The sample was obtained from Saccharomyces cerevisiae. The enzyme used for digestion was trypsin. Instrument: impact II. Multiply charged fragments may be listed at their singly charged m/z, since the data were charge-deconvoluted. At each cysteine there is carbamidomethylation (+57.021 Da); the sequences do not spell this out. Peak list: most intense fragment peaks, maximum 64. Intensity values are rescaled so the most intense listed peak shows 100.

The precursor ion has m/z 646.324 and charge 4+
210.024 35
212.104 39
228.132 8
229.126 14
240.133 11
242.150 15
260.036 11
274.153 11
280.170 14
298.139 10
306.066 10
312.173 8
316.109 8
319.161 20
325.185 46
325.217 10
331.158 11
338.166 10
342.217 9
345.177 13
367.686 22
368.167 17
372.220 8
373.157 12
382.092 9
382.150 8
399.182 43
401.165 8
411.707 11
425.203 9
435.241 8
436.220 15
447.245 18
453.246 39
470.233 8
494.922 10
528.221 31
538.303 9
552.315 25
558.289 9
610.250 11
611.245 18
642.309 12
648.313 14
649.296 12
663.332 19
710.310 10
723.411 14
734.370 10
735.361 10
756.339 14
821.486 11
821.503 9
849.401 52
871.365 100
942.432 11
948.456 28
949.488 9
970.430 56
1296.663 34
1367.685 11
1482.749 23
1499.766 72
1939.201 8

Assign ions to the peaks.
- y3 +DGK, 319.161
- y6 +SEK, 663.332
- y7 +A, 734.370
- y7++, 367.686
- y8 +D, 849.401
- y8++, 425.203
- y9 +V, 948.456
- y14, 1499.766
- b3 +NFH, 399.182
- b4 +E, 528.221
- b6 +LD, 756.339
- b7 +D, 871.365
- b8 +V, 970.430
- y5-H2O, 558.289
- y14-NH3, 1482.749
- b3-NH3, 382.150
- a8, 942.432
- int PN, 212.104
- int IQ, 242.150
- int SEK, 345.177
- int PNIQ, 453.246
- int PNIQV, 552.315

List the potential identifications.
NFHELDDVLPNIQVVDASEKDGK [almost certain, 99%]

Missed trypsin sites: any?
1, after K20.

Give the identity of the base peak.
m/z 871.365 is b7: the first 7 residues (NFHELDD), charge 1+.

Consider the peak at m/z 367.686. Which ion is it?
The ion y7++ accounts for m/z 367.686: the last 7 residues (ASEKDGK), charge 2+.

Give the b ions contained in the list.
b3, b4, b6, b7 and b8.